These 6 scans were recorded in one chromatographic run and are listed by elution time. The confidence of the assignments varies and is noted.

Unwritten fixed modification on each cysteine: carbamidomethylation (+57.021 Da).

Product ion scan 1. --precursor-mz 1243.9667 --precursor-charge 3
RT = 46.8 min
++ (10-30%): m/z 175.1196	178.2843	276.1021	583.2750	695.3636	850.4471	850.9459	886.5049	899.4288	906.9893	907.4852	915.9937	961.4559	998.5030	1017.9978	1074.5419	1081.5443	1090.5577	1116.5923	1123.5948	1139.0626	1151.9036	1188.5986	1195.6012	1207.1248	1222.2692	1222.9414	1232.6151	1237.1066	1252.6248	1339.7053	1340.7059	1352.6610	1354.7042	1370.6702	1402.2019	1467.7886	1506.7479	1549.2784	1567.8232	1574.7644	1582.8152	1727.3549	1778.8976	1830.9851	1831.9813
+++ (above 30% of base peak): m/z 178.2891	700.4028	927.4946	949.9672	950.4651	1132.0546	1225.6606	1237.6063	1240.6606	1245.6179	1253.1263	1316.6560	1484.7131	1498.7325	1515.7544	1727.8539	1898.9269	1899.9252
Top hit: KGGVNVAAGTGISNYINTIPVEEQPEYPGNLELER picked at isotope +1
Posterior probability: 55%
Matched peaks: 175.1196 y1; 583.2750 int. PVEEQ; 695.3636 b15++; 850.4471 b18-H2O++; 850.9459 b18-NH3++; 906.9893 b19-H2O++; 907.4852 b19-NH3++; 915.9937 b19++; 927.4946 y8; 949.9672 y16++; 950.4651 y16++ iso1; 1090.5577 y9; 1207.1248 b24++; 1316.6560 y11; 1352.6610 y23++; 1830.9851 b19; 1831.9813 b19 iso1; 1898.9269 y16; 1899.9252 y16 iso1

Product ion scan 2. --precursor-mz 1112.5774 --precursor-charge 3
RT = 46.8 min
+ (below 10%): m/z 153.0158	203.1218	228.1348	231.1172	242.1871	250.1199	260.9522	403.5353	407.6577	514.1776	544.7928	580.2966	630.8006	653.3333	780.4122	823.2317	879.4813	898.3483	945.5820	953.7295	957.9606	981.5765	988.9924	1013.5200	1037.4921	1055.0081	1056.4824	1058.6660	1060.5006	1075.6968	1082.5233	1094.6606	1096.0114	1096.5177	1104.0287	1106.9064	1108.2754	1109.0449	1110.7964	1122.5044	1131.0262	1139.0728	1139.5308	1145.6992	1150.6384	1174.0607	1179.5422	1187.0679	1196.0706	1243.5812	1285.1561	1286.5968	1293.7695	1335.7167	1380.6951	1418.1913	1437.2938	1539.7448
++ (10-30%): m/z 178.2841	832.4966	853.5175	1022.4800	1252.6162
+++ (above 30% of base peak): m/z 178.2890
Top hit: VMVTSHLGRPTEGE[Methyl]YNEEFSLLPVVNYLK
Posterior probability: 10%
Competing matches: VMVTSHLGRPTE[Methyl]GEYNEEFSLLPVVNYLK - 10%; VMVTSHLGRPTEGEYNE[Methyl]EFSLLPVVNYLK - 10%; VMVTSHLGR[Methyl]PTEGEYNEEFSLLPVVNYLK - 5%
Too few site-determining ions to place the modification firmly.
Matched peaks (best match): 203.1218 a2; 231.1172 b2; 242.1871 y2-H2O; 832.4966 y7; 945.5820 y8; 957.9606 b17++; 1022.4800 b18++; 1058.6660 y9; 1096.0114 b19++; 1096.5177 b19++ iso1; 1106.9064 parent-NH3+++; 1131.0262 b20-NH3++; 1139.5308 b20++; 1145.6992 y10; 1187.0679 b21-H2O++; 1196.0706 b21++; 1252.6162 b22++

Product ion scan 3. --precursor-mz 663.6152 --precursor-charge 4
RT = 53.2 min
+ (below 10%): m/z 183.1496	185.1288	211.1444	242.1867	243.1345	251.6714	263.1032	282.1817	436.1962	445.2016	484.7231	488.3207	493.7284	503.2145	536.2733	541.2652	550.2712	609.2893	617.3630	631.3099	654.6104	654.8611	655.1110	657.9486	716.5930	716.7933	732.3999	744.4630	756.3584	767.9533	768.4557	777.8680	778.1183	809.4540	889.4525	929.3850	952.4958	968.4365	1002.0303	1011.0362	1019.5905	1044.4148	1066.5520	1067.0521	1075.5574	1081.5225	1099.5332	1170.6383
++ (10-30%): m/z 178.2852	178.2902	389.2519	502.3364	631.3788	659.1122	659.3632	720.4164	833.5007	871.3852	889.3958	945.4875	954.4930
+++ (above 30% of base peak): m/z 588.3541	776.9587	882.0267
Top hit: E[Methyl]EKPEFDPILLRPVDDLELTVR[Methyl]
Posterior probability: 10%
Competing matches: EE[Methyl]KPEFDPILLRPVDDLELTVR[Methyl] - 10%; EEKPE[Methyl]FDPILLRPVDDLELTVR[Methyl] - 10%
Too few site-determining ions to place the modification firmly.
Matched peaks (best match): 183.1496 int. PI-CO; 211.1444 int. PI; 243.1345 int. LE; 251.6714 y4++; 263.1032 int. FD; 389.2519 y3; 436.1962 b7-H2O++; 445.2016 b7++; 484.7231 b8-H2O++; 493.7284 b8++; 502.3364 y4; 541.2652 b9-H2O++; 550.2712 b9++; 588.3541 y15+++; 609.2893 b5-H2O; 631.3788 y5; 659.1122 parent-H2O++++; 659.3632 parent-NH3++++; 720.4164 y12++; 732.3999 b12-H2O++; 744.4630 y6; 756.3584 b6-H2O; 767.9533 y13-H2O++; 768.4557 y13-H2O++ iso1; 776.9587 y13++; 833.5007 y14++; 871.3852 b7-H2O; 882.0267 y15++; 889.3958 b7; 945.4875 b16-H2O++; 954.4930 b16++; 968.4365 b8-H2O; 1002.0303 b17-H2O++; 1011.0362 b17++; 1066.5520 b18-H2O++; 1067.0521 b18-NH3++; 1075.5574 b18++; 1081.5225 b9-H2O; 1099.5332 b9; 1170.6383 y10

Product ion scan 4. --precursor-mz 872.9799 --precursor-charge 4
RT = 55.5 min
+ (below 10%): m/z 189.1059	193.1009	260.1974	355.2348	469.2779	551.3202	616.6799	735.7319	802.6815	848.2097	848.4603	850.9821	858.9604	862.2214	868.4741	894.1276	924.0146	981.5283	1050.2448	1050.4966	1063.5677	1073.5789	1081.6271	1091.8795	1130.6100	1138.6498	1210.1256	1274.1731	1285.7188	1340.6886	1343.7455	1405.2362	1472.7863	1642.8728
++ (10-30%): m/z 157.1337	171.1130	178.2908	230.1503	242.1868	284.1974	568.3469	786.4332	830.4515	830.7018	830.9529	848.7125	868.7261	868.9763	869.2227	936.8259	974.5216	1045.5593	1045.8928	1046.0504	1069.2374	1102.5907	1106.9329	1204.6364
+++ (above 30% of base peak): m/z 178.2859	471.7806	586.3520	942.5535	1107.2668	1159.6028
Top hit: VAIANVLKEE[Methyl]GFIEDFKVEGDTKPELELTLK
Posterior probability: 45%
Competing matches: VAIANVLKE[Methyl]EGFIEDFKVEGDTKPELELTLK - 45%
Too few site-determining ions to place the modification firmly.
Matched peaks (best match): 171.1130 b2; 230.1503 int. TK; 242.1868 y2-H2O; 260.1974 y2; 284.1974 b3; 355.2348 b4; 469.2779 b5; 471.7806 y8++; 551.3202 b6-NH3; 568.3469 b6; 586.3520 y10++; 786.4332 y14++; 830.4515 y29++++; 830.7018 y29++++ iso1; 830.9529 y29++++ iso2; 848.2097 y30++++; 848.4603 y30++++ iso1; 848.7125 y30++++ iso2; 868.4741 parent-H2O++++; 868.7261 parent-NH3++++; 868.9763 parent-NH3++++ iso1; 869.2227 parent-NH3++++ iso2; 894.1276 y23+++; 924.0146 y16++; 936.8259 y24+++; 942.5535 y8; 974.5216 y25+++; 981.5283 y17++; 1045.5593 y27+++; 1045.8928 y27+++ iso1; 1046.0504 y18++; 1069.2374 y28+++; 1073.5789 b19++; 1081.6271 b10; 1102.5907 y19++; 1106.9329 y29+++; 1107.2668 y29+++ iso1; 1130.6100 y30+++; 1138.6498 b11; 1159.6028 b21++; 1204.6364 y21++; 1210.1256 b22++; 1274.1731 b23++; 1285.7188 b12; 1340.6886 y23++; 1343.7455 y12; 1472.7863 y13; 1642.8728 b15

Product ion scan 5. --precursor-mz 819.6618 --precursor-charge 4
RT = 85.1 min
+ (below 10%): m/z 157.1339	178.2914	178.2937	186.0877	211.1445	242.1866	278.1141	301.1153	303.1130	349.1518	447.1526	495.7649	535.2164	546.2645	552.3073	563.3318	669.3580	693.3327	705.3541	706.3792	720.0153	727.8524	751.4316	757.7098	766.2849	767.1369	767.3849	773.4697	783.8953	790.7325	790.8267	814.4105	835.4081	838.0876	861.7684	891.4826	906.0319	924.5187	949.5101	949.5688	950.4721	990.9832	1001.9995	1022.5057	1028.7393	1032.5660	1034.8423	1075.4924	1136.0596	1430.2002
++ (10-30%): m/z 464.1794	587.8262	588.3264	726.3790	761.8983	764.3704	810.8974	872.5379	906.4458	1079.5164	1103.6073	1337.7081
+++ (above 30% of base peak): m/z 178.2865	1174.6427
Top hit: RVE[Methyl]IDPSLLEDDKEM[Oxidation]LEDLVAAAFNDAAR
Posterior probability: 15%
Competing matches: R[Methyl]VEIDPSLLEDDKEM[Oxidation]LEDLVAAAFNDAAR - 5%; RVEIDPSLLEDDKEM[Oxidation]LE[Methyl]DLVAAAFNDAAR - 5%; RVEID[Methyl]PSLLEDDKEM[Oxidation]LEDLVAAAFNDAAR - 5%
Too few site-determining ions to place the modification firmly.
Matched peaks (best match): 546.2645 y5; 693.3327 y6; 720.0153 b18+++; 757.7098 b19+++; 764.3704 y7; 790.7325 b20+++; 814.4105 b21+++; 835.4081 y8; 838.0876 b22+++; 861.7684 b23+++; 906.4458 y9; 924.5187 b8; 1079.5164 b18++; 1136.0596 b19++; 1430.2002 y26-H2O++

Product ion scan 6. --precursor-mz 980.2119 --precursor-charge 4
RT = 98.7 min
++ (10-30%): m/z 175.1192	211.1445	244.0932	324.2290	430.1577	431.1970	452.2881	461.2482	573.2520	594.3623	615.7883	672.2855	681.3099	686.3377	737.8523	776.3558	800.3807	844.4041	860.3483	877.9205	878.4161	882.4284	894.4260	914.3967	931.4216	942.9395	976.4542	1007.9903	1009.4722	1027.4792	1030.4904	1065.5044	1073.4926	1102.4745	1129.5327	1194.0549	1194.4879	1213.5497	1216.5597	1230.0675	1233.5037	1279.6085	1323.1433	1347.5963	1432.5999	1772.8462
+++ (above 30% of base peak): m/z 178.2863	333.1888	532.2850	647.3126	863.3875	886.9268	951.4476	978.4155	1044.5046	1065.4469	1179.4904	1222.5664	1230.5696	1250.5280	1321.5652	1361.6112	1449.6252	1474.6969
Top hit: LSNDE[Methyl]LNMLGEMIGEQDIEPLLQAANSDSEDAQSAR
Posterior probability: 60%
Competing matches: LSND[Methyl]ELNMLGEMIGEQDIEPLLQAANSDSEDAQSAR - 25%
Too few site-determining ions to place the modification firmly.
Matched peaks (best match): 175.1192 y1; 211.1445 int. PL; 244.0932 int. QD; 324.2290 int. PLL; 333.1888 y3; 430.1577 int. GEQD; 431.1970 int. MLGE; 452.2881 int. PLLQ; 461.2482 y4; 532.2850 y5; 573.2520 b5; 594.3623 int. PLLQAA; 647.3126 y6; 686.3377 b6; 776.3558 y7; 800.3807 b7; 863.3875 y8; 877.9205 y17-H2O++; 878.4161 y17-NH3++; 886.9268 y17++; 914.3967 b8-NH3; 931.4216 b8; 942.9395 y18-NH3++; 951.4476 y18++; 978.4155 y9; 1007.9903 y19++; 1027.4792 b9-NH3; 1044.5046 b9; 1065.4469 y10; 1065.5044 y20++; 1129.5327 y21++; 1179.4904 y11; 1194.0549 y22++; 1213.5497 b11-NH3; 1222.5664 y23++; 1230.5696 b11; 1233.5037 y12-NH3; 1250.5280 y12; 1321.5652 y13; 1361.6112 b12; 1432.5999 y14-NH3; 1449.6252 y14; 1474.6969 b13; 1772.8462 y17

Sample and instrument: Material from Escherichia coli was analysed. Sample conditions: fraction: peptide SEC fraction 5. Digestion was done with trypsin. Acquired on Orbitrap Fusion Lumos with HCD.